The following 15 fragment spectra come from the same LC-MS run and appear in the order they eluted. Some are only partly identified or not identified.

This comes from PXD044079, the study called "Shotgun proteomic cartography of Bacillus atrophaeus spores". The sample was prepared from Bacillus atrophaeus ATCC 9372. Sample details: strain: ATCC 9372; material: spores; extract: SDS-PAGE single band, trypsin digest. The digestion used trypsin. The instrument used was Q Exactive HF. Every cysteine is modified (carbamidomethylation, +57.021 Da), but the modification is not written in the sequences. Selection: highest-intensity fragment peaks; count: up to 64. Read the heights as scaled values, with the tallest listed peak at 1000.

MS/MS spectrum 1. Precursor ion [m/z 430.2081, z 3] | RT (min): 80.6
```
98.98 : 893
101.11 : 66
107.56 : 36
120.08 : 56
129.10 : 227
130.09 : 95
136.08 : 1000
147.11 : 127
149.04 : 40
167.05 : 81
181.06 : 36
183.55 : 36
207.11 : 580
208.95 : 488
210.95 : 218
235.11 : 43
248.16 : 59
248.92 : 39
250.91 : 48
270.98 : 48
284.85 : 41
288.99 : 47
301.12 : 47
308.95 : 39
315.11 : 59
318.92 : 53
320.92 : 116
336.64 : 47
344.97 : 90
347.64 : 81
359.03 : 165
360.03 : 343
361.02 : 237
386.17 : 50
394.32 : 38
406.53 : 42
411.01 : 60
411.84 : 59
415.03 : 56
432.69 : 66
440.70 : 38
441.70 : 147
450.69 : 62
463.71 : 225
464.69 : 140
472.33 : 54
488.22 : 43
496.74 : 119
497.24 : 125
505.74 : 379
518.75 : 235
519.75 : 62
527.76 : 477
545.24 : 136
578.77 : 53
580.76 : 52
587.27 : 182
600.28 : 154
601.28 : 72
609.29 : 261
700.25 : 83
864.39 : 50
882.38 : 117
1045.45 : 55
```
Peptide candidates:
- AYGVAEAVELTK with a calcium ion in place of two protons (+37.947 Da) (unlocalised), less likely, 35%
Assigned peaks: y1+ = 147.11, y2+ = 248.16, y10++ = 527.76, y11++ = 609.29, y11+++ = 406.53, b2+ = 235.11, b7+ = 700.25, y1-H2O+ = 129.10, y1-NH3+ = 130.09, y8-H2O++ = 440.70, y10-H2O++ = 518.75, y11-H2O++ = 600.28, a2+ = 207.11, imm. K = 101.11, imm. Y = 136.08

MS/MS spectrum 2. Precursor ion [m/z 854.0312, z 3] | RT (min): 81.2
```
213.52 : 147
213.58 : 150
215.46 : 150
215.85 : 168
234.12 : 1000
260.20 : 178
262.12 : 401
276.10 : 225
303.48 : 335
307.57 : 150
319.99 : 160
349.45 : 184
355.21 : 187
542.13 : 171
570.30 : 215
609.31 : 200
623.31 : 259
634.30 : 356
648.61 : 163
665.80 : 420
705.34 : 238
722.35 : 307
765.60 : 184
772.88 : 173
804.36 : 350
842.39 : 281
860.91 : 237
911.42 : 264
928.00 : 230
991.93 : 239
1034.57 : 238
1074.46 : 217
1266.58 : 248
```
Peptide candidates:
- NFSDNCTNYISQCLHAGSAPM(+15.99)R picked at isotope +1, more likely than not, 80%
- NFSDN(+0.98)CTNYISQCLHAGSAPM(+15.99)R, less likely, 5%
Either deamidation, or the instrument picked a heavier isotope.
Assigned peaks, assuming the first: y6+ = 634.30, y7+ = 705.34, y8+ = 842.39, y12++ = 665.80, y13++ = 722.35, y15++ = 860.91, y16++ = 911.42, b2+ = 262.12, b17++ = 991.93, y3-CH4SO+ = 355.21, y6-CH4SO+ = 570.30, a2+ = 234.12

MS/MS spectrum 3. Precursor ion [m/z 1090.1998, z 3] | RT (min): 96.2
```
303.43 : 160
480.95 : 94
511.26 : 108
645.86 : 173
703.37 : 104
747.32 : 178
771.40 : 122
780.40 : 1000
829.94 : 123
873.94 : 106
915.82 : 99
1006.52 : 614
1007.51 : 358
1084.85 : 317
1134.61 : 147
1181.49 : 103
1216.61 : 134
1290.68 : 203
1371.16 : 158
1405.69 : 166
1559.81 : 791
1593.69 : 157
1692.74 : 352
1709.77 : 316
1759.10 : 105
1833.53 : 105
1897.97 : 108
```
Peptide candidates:
- QADTIYFTSHMDTVVPGN(+0.98)GVKPTVENGYVK, about even, 60%
Assigned peaks: y9+ = 1006.52, y10+ = 1134.61, y12++ = 645.86, y13++ = 703.37, y15+ = 1559.81, y15++ = 780.40, y16++ = 829.94, b15+ = 1709.77, y15-H2O++ = 771.40, b13-H2O++ = 747.32, b14-NH3+ = 1593.69

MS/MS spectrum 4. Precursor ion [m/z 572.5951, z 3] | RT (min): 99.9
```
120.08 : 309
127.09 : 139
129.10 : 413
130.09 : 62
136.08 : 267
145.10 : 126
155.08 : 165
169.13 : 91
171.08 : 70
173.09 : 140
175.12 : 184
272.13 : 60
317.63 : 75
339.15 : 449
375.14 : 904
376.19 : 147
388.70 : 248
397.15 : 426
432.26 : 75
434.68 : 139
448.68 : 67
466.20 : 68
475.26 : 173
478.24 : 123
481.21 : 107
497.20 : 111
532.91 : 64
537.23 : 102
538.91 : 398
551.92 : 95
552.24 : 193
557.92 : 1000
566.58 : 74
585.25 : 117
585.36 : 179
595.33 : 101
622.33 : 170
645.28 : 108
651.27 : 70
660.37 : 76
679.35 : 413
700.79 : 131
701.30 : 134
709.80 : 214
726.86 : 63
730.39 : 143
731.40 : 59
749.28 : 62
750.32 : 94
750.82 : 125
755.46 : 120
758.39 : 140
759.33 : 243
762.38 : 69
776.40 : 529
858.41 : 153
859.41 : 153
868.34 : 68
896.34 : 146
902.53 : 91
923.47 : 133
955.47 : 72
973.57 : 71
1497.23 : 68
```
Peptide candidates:
- TPVEVNDFPGFVSNR + a calcium ion in place of two protons (+37.947 Da) (site open), highly likely, 90%
Assigned peaks: y1+ = 175.12, y3+ = 376.19, y4+ = 475.26, y5+ = 622.33, y6+ = 679.35, y7+ = 776.40, y7++ = 388.70, y8+ = 923.47, y11++ = 645.28, y12++ = 709.80, y14+++ = 538.91, y2-NH3+ = 272.13, y7-H2O+ = 758.39, y12-H2O++ = 700.79, y13-NH3++ = 750.82, parent-H2O+++ = 566.58, imm. F = 120.08

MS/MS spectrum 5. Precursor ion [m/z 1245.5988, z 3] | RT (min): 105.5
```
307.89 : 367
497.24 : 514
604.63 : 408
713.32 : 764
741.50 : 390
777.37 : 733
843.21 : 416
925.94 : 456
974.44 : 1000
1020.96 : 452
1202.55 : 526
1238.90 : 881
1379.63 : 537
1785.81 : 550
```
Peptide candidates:
- RPQDTDMVIFRENTEDIYAGIEYAKGSEEVEK picked at isotope +2, about even, 60%
Assigned peaks: y7+ = 777.37, b4+ = 497.24, b6+ = 713.32, b16++ = 974.44

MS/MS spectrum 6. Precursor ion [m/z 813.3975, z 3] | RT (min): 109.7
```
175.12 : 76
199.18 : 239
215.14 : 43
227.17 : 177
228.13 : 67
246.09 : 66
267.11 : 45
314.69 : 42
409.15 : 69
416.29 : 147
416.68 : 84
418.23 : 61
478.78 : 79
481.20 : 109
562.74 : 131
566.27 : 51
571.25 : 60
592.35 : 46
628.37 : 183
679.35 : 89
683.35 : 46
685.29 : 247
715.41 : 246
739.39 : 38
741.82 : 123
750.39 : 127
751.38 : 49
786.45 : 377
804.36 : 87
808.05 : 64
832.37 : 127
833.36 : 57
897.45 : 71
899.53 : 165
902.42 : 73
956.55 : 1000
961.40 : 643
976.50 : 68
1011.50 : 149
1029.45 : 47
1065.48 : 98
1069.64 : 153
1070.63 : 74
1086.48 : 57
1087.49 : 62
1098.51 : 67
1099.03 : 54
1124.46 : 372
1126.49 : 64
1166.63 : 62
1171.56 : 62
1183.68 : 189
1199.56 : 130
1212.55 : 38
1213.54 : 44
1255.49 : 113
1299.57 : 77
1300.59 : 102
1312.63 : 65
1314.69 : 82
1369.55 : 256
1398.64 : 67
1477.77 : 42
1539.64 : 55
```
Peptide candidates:
- M(+15.99)LD(-18.01)VNNFEYMNIGLASPDKIR, more likely than not, 80%
Assigned peaks: y1+ = 175.12, y3+ = 416.29, y5+ = 628.37, y5++ = 314.69, y6+ = 715.41, y7+ = 786.45, y8+ = 899.53, y9+ = 956.55, y9++ = 478.78, y10+ = 1069.64, y11+ = 1183.68, y11++ = 592.35, y12+ = 1314.69, y13+ = 1477.77, y13++ = 739.39, b5+ = 571.25, b6+ = 685.29, b7+ = 832.37, b8+ = 961.40, b9+ = 1124.46, b10+ = 1255.49, b11+ = 1369.55, b13+ = 1539.64, a7+ = 804.36, internal NI = 228.13, internal MN = 246.09, internal YMN = 409.15

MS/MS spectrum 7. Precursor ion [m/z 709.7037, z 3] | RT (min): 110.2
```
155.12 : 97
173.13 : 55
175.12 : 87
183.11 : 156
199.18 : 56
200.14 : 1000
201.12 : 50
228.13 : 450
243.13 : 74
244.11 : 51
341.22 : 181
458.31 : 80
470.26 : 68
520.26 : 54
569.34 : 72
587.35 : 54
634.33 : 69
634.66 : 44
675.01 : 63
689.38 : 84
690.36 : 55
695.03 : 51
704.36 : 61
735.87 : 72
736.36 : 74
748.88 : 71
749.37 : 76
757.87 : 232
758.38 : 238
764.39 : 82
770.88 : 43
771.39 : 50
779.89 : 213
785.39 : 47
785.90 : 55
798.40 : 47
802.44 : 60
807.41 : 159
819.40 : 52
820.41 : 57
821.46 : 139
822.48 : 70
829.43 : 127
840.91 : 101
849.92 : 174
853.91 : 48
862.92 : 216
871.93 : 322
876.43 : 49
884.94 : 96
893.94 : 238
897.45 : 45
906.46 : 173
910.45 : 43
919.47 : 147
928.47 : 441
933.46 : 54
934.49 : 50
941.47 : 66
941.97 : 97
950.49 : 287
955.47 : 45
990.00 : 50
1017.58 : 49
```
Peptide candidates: not identified

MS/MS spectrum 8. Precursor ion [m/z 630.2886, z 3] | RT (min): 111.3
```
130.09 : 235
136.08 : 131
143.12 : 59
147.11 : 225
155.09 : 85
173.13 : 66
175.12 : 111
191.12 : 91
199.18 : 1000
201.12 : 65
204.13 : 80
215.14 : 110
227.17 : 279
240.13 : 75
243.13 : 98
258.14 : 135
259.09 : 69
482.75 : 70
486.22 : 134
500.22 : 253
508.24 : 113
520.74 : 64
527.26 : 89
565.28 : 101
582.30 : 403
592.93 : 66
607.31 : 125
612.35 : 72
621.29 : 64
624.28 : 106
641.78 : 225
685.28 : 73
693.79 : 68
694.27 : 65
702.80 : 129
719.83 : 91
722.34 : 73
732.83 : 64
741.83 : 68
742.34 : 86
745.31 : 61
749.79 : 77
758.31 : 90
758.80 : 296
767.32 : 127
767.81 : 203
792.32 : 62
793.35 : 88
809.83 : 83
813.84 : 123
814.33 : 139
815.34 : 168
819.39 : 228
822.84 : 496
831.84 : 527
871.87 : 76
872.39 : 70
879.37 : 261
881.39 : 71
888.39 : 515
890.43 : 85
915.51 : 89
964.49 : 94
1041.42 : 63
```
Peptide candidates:
- LLEELSFEAPDVTMEK plus a calcium ion in place of two protons (+37.947 Da), site not determined, highly likely, 90%
Assigned peaks: y1+ = 147.11, y4+ = 508.24, y5+ = 607.31, y6+ = 722.34, y7+ = 819.39, y8+ = 890.43, y12++ = 702.80, y13++ = 767.32, y14++ = 831.84, y15++ = 888.39, b2+ = 227.17, y1-NH3+ = 130.09, y2-H2O+ = 258.14, y12-H2O++ = 693.79, y13-H2O++ = 758.31, y14-H2O++ = 822.84, y15-H2O++ = 879.37, a2+ = 199.18, parent-H2O+++ = 624.28, internal LS-CO = 173.13, internal LS = 201.12, internal LE-CO = 215.14, internal LE = 243.13, internal EE = 259.09

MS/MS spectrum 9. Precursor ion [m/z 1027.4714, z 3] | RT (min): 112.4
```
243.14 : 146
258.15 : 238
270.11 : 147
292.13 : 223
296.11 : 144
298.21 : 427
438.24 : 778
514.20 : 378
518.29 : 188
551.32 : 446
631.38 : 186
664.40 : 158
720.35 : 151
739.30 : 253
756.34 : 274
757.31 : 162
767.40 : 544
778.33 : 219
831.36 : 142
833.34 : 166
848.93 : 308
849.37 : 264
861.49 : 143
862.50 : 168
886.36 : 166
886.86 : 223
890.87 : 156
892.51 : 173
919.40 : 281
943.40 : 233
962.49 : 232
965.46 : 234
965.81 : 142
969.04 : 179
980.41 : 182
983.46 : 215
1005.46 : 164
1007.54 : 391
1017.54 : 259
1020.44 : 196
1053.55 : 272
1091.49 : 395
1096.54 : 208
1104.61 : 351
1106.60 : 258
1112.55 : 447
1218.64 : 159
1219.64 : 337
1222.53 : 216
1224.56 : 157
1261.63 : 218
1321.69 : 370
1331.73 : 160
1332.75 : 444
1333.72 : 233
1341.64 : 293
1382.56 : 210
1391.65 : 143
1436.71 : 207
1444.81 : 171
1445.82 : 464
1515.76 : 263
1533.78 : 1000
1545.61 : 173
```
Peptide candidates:
- LEPGCAQYTAMCYPDGGTVDDLLIYQK picked at isotope +2, almost certain, 99%
Elemental formula: C134H204N32O45S3; Monoisotopic mass: 3077.3820 Da; Bond coverage: 16 of 26; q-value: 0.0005
Assigned peaks: y3+ = 438.24, y4+ = 551.32, y5+ = 664.40, y7+ = 892.51, y8+ = 1007.54, y9+ = 1106.60, y12+ = 1321.69, y13+ = 1436.71, y14+ = 1533.78, y14++ = 767.40, y15++ = 848.93, b2+ = 243.14, b7+ = 756.34, b8+ = 919.40, b9+ = 1020.44, b10+ = 1091.49, b11+ = 1222.53, b12+ = 1382.56, b13+ = 1545.61, y2-NH3+ = 258.15, y14-H2O+ = 1515.76, b7-NH3+ = 739.30, internal PDG = 270.11, internal QY = 292.13, internal PGCAQ = 514.20, internal LIYQ = 518.29

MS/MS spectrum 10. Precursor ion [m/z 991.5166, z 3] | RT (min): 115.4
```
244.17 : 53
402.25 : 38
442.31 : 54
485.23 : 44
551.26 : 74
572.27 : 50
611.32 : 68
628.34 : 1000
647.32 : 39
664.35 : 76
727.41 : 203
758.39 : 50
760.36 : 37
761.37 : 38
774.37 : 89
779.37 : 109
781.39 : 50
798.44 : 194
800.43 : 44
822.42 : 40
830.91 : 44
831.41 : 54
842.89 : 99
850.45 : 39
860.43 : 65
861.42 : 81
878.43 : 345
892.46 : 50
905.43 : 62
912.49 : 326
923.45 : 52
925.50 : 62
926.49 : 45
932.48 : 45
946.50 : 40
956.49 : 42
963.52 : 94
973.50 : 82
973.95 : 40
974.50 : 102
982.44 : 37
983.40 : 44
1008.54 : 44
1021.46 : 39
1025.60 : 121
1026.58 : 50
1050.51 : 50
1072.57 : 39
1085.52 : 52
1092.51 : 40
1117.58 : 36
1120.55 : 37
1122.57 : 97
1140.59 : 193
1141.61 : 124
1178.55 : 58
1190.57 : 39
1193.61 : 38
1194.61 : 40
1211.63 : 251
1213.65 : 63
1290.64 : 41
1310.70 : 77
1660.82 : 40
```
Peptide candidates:
- AVEGNTAFANKSVEELVADLNAVPENIR picked at isotope +2, highly likely, 90%
Elemental formula: C128H208N36O45; Monoisotopic mass: 2969.5094 Da; Bond coverage: 12 of 27; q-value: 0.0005
Assigned peaks: y3+ = 402.25, y5+ = 628.34, y6+ = 727.41, y7+ = 798.44, y8+ = 912.49, y10+ = 1140.59, y11+ = 1211.63, y12+ = 1310.70, b6+ = 572.27, b9+ = 861.42, b12+ = 1190.57, b15++ = 774.37, b16+ = 1660.82, b16++ = 830.91, b22++ = 1122.57, y5-NH3+ = 611.32, y9-NH3+ = 1008.54, y11-H2O+ = 1193.61, y11-NH3+ = 1194.61, b11-H2O+ = 1085.52, b16++ M+1 = 831.41

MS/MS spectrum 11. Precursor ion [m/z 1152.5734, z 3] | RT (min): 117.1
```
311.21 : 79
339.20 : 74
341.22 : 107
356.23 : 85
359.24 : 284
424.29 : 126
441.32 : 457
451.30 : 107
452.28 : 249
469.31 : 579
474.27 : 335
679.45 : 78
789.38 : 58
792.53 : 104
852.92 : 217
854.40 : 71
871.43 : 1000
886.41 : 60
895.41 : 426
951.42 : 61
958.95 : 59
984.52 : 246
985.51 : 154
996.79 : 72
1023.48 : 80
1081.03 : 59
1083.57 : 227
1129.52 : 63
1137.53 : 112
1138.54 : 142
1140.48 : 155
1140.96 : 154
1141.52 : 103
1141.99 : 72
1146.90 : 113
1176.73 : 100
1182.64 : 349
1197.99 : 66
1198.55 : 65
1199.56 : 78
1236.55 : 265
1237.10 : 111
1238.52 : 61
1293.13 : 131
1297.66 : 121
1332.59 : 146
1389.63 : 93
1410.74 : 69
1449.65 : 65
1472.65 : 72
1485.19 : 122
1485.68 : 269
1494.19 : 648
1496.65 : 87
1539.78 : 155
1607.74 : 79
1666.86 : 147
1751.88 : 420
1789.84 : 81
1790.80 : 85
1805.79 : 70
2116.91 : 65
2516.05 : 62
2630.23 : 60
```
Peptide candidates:
- KLNIPIIGIVDTNCDPDEIDVVIPANDDAIR plus a calcium ion in place of two protons (+37.947 Da), site not determined, highly likely, 90%
Assigned peaks: y3+ = 359.24, y4+ = 474.27, y8+ = 871.43, y9+ = 984.52, y10+ = 1083.57, y11+ = 1182.64, y12+ = 1297.66, y13+ = 1410.74, y14+ = 1539.78, y16+ = 1789.84, y16++ = 895.41, y20++ = 1140.48, y21++ = 1197.99, y24++ = 1332.59, y27++ = 1494.19, y29++ = 1607.74, b3+ = 356.23, b4+ = 469.31, b6+ = 679.45, b7+ = 792.53, b11+ = 1176.73, b15+ = 1666.86, b17++ = 958.95, b18++ = 1023.48, b20++ = 1137.53, b23++ = 1293.13, y8-NH3+ = 854.40, y16-H2O++ = 886.41, y22-H2O++ = 1238.52, y27-H2O++ = 1485.19, y27-NH3++ = 1485.68, b3-NH3+ = 339.20, b4-H2O+ = 451.30, b4-NH3+ = 452.28, a4+ = 441.32, parent-NH3+++ = 1146.90, internal LNI = 341.22

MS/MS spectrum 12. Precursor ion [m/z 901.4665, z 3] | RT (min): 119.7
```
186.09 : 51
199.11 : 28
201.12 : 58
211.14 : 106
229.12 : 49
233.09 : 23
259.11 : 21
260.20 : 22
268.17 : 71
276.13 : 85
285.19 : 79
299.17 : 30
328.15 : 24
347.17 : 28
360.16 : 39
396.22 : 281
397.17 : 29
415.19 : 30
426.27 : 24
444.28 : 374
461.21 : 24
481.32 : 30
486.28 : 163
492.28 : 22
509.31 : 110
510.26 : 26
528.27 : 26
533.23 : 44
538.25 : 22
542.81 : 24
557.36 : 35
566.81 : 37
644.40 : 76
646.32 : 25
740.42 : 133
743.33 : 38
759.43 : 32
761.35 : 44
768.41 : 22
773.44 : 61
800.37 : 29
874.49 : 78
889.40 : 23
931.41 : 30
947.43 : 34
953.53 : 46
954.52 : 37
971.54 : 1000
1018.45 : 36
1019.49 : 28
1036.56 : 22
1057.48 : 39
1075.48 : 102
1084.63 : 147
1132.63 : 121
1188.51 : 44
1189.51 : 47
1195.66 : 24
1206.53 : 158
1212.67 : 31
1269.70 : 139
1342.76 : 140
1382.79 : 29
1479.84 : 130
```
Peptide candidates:
- FQAGELDWAGM(+15.99)PLGQLPTESLPSLK picked at isotope +1, highly likely, 90%
Elemental formula: C122H189N29O38S; Monoisotopic mass: 2700.3469 Da; Bond coverage: 20 of 24; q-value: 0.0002
Assigned peaks: y2+ = 260.20, y4+ = 444.28, y5+ = 557.36, y6+ = 644.40, y7+ = 773.44, y8+ = 874.49, y9+ = 971.54, y9++ = 486.28, y10+ = 1084.63, y10++ = 542.81, y11+ = 1212.67, y12+ = 1269.70, y13+ = 1382.79, y14+ = 1479.84, y14++ = 740.42, b2+ = 276.13, b3+ = 347.17, b5+ = 533.23, b6+ = 646.32, b7+ = 761.35, b8+ = 947.43, b9+ = 1018.45, b10+ = 1075.48, y4-H2O+ = 426.27, y9-H2O+ = 953.53, y9-NH3+ = 954.52, y11-NH3+ = 1195.66, b2-NH3+ = 259.11, b7-H2O+ = 743.33, b10-H2O+ = 1057.48, internal GQ = 186.09, internal PT = 199.11, internal SL = 201.12, internal PL = 211.14, internal LD = 229.12, internal PLG = 268.17, internal LGQ = 299.17, internal PTE = 328.15, internal PLGQ = 396.22, internal PLGQL = 509.31, internal PTESL = 528.27

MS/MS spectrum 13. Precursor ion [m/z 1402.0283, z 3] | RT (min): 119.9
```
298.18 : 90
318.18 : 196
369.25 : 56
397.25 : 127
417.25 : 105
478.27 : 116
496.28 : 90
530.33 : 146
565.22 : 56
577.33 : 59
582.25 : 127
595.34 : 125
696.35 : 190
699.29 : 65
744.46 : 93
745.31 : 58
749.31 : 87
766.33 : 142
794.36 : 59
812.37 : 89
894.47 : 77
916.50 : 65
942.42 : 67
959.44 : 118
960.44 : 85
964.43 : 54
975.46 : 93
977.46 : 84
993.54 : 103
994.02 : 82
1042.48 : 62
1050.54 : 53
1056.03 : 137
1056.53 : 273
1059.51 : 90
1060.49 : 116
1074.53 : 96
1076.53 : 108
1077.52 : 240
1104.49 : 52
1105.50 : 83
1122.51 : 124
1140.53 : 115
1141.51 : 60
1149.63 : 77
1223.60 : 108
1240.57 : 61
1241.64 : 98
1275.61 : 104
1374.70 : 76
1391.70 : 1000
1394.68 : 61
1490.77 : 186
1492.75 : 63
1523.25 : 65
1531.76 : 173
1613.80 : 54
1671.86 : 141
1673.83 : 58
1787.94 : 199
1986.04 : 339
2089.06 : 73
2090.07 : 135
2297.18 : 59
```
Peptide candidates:
- TINEDGSLFYPSGPENPSPTLPTPSIVPAFCGDTILVNGK picked at isotope +2, highly likely, 85%
Elemental formula: C188H289N45O62S; Monoisotopic mass: 4201.0565 Da; Bond coverage: 13 of 39; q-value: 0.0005
Assigned peaks: y3+ = 318.18, y4+ = 417.25, y5+ = 530.33, y7+ = 744.46, y9+ = 916.50, y10+ = 1076.53, y11+ = 1223.60, y13+ = 1391.70, y13++ = 696.35, y14+ = 1490.77, y17+ = 1787.94, y17++ = 894.47, y19+ = 1986.04, y19++ = 993.54, y30++ = 1531.76, b9+ = 977.46, b10+ = 1140.53, y10-NH3+ = 1059.51, y30-NH3++ = 1523.25, b7-H2O+ = 699.29, b8-H2O+ = 812.37, b9-H2O+ = 959.44, b9-NH3+ = 960.44, b10-H2O+ = 1122.51, internal PSI = 298.18, internal PSIV = 397.25, internal PSPTL = 496.28, internal PSGPEN = 582.25, internal PTPSIV = 595.34

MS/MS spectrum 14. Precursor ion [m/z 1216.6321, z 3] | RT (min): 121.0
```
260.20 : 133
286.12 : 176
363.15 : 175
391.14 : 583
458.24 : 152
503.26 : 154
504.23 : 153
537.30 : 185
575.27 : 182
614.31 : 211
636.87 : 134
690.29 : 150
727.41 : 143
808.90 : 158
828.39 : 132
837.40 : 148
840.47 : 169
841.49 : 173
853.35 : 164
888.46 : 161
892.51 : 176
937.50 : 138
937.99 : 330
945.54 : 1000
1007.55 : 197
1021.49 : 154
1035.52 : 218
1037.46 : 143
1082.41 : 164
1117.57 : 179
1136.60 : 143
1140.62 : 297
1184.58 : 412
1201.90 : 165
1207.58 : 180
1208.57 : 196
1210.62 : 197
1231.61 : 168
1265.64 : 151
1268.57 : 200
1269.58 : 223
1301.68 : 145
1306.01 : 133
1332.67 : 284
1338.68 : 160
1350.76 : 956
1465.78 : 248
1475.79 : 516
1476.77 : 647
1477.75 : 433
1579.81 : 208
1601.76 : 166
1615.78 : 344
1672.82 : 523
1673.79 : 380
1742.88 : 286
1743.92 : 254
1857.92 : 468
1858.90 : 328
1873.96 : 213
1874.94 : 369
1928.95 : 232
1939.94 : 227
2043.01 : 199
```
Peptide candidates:
- LIEQTAAIKPDWTFLFVGPDATNGDPAFQELLK picked at isotope +2, highly likely, 85%
Elemental formula: C170H257N39O50; Monoisotopic mass: 3644.8767 Da; Bond coverage: 10 of 32; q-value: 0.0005
Assigned peaks: y2+ = 260.20, y8+ = 945.54, y10+ = 1117.57, y11+ = 1231.61, y12+ = 1332.67, y15+ = 1615.78, y16+ = 1672.82, b7+ = 727.41, b8+ = 840.47, b16++ = 937.99, y16-NH3++ = 828.39, b16-NH3+ = 1857.92, b18-NH3++ = 1007.55

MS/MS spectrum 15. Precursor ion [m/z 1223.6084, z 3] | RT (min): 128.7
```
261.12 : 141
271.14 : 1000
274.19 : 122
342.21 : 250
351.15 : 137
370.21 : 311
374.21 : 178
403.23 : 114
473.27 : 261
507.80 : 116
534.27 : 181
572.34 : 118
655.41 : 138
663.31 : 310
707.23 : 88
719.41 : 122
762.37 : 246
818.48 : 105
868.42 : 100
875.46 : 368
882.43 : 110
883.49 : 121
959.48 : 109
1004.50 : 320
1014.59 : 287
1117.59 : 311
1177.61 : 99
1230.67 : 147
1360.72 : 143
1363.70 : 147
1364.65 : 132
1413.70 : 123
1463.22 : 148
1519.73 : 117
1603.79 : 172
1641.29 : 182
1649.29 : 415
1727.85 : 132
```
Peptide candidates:
- NVGVPYIVVFLNKCDMVDDEELLELVEMEVR picked at isotope +2, more likely than not, 65%
- NVGVPYIVVFLN(+0.98)KCDMVDDEELLELVEMEVR picked at isotope +1, less likely, 25%
Either deamidation, or the instrument picked a heavier isotope.
Assigned peaks, assuming the first: y2+ = 274.19, y3+ = 403.23, y4+ = 534.27, y5+ = 663.31, y6+ = 762.37, y7+ = 875.46, y8+ = 1004.50, y9+ = 1117.59, y10+ = 1230.67, y13+ = 1603.79, y27++ = 1649.29, b3+ = 271.14, b4+ = 370.21, a4+ = 342.21, internal PY = 261.12, internal PYI = 374.21, internal VPYI = 473.27, internal PYIVV = 572.34, internal PYIVVF = 719.41